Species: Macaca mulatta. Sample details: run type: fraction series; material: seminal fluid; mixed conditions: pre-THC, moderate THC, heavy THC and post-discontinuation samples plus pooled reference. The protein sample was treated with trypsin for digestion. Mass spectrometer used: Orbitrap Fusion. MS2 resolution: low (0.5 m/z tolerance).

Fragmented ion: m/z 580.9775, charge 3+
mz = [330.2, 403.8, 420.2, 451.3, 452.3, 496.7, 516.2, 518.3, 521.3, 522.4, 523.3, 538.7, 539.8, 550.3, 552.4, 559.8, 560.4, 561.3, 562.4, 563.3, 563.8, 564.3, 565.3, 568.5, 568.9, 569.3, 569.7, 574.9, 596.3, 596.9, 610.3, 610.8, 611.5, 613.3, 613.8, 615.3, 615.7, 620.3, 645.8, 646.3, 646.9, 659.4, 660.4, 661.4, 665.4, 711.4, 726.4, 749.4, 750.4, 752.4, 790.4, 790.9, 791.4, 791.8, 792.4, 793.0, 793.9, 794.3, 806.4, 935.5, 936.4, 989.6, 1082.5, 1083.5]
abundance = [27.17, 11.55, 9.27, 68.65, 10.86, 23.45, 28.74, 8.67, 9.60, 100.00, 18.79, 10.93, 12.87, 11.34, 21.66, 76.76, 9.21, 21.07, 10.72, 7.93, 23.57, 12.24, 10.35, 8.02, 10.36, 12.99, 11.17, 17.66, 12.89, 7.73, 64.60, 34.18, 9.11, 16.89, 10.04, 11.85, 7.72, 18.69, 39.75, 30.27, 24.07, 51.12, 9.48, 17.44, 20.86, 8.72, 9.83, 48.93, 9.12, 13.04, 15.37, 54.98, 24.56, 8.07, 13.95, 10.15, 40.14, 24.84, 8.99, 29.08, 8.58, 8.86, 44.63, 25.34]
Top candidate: (+304.21)-DAEEWFHAK(+304.21)
ID confidence: very high, 99%
Modifications: a TMTpro tag on the N-terminus and a TMTpro tag on K9 | Chemical formula: C68[13C]14H119N15[15N]4O22 | Error: -1.2 ppm | Share of listed intensity explained: 48% | Precursor neutral mass: 1739.911 Da | Residues whose order the peaks leave open: A2-E3
Marked peaks: 330.2 = y3²⁺; 403.8 = y4²⁺; 420.2 = b1; 451.3 = y1; 452.3 = y1 M+1; 496.7 = y5²⁺; 522.4 = y2; 523.3 = y2 M+1; 561.3 = y6²⁺; 610.3 = b7²⁺; 620.3 = b3; 645.8 = b8²⁺; 659.4 = y3; 660.4 = y3 M+1; 661.4 = y8²⁺; 749.4 = b4; 750.4 = b4 M+1; 806.4 = y4; 935.5 = b5; 936.4 = b5 M+1; 1082.5 = b6; 1083.5 = b6 M+1